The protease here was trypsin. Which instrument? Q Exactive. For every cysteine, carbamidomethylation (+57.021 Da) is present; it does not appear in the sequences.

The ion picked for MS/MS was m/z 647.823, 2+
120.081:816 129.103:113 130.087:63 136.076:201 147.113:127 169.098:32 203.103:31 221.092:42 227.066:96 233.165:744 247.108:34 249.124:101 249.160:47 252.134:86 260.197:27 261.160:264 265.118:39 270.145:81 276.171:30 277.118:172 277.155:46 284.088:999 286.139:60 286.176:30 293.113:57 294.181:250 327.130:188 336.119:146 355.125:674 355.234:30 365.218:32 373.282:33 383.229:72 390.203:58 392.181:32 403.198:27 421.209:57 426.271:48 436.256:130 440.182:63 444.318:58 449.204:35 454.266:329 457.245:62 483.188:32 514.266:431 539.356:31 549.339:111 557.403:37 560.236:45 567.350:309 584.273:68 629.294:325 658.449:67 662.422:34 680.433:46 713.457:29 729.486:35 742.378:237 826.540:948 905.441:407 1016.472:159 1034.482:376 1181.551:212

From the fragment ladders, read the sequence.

Precursor m/z 647.823, charge 2+, neutral mass 1293.631 Da.

Take water plus a proton (19.018) as the start and read the y series from the C-terminus:
y1 147.113: +128.095 = K
y2 294.181: +147.068 = F
y3 457.245: +163.064 = Y
y4 514.266: +57.021 = G
y5 629.294: +115.028 = D
y6 742.378: +113.084 = L/I
y7 905.441: +163.063 = Y
y8 1034.482: +129.041 = E
y9 1181.551: +147.069 = F
Taking the last y ion from MH+ leaves 113.09 = L/I

Take a proton (1.007) as the start and read the b series from the N-terminus:
b2 261.160: +260.153 = a gap, perhaps F + L/I
b3 390.203: +129.043 = E

The match is IFEYLDGYFK (calculated mass 1293.628 Da). Caveat: nothing in these steps tells L from I.

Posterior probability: 0.99
Fragment ions: 120.081 is imm. F, 129.103 is y1-H2O, 130.087 is y1-NH3, 136.076 is imm. Y, 147.113 is y1, 221.092 is internal GY, 233.165 is a2, 249.124 is internal FE-CO, 261.160 is b2, 265.118 is internal EY-CO, 276.171 is y2-H2O, 277.118 is internal FE, 277.155 is y2-NH3, 286.139 is internal LDG, 293.113 is internal EY, 294.181 is y2, 336.119 is internal DGY, 390.203 is b3, 392.181 is internal YLD, 440.182 is internal FEY, 449.204 is internal YLDG, 457.245 is y3, 483.188 is internal DGYF, 514.266 is y4, 629.294 is y5, 742.378 is y6, 905.441 is y7, 1016.472 is y8-H2O, 1034.482 is y8, 1181.551 is y9